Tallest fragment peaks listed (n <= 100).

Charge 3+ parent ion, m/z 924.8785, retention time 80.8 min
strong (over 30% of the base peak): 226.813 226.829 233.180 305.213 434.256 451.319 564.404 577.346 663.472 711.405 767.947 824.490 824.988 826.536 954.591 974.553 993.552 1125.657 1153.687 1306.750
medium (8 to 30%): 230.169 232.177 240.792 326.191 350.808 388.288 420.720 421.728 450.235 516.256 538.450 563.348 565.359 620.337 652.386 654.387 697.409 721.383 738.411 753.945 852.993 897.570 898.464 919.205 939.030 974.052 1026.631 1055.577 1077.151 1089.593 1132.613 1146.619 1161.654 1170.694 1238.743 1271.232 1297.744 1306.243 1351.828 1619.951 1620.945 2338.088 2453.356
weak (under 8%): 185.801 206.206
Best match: [TMTpro]-EWTK[TMTpro]PGNLIGNGAYVLK[TMTpro] (high, 99%)
Chemical formula: C110[13C]21H209N25[15N]6O33
Calculated monoisotopic mass: 2771.6156 Da
Precursor error: -0.7 ppm
Matched intensity: 60%
Bond coverage: 15 of 16
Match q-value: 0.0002
Order taken from the database: P5-G6
Fragment assignments: whole tag (305.21); b1 (434.26); y1 (451.32); y2 (564.40); b4^2 (577.35); b2 (620.34); b6^2 (654.39); y3 (663.47); b7^2 (711.41); b3 (721.38); b8^2 (767.95); b9^2 (824.49); b9^2 13C (824.99); y4 (826.54); b10^2 (852.99); y5 (897.57); precursor-NH3^3 (919.21); y6 (954.59); b13^2 (974.05); b13^2 13C (974.55); y14^2 (1026.63); b14^2 (1055.58); y15^2 (1077.15); y8 (1125.66); b4 (1153.69); b16^2 (1161.65); y9 (1238.74); y10 (1351.83); y13 (1619.95); y13 13C (1620.95)

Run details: The peptides come from proteins digested with trypsin. Instrument for these spectra: Orbitrap Fusion Lumos.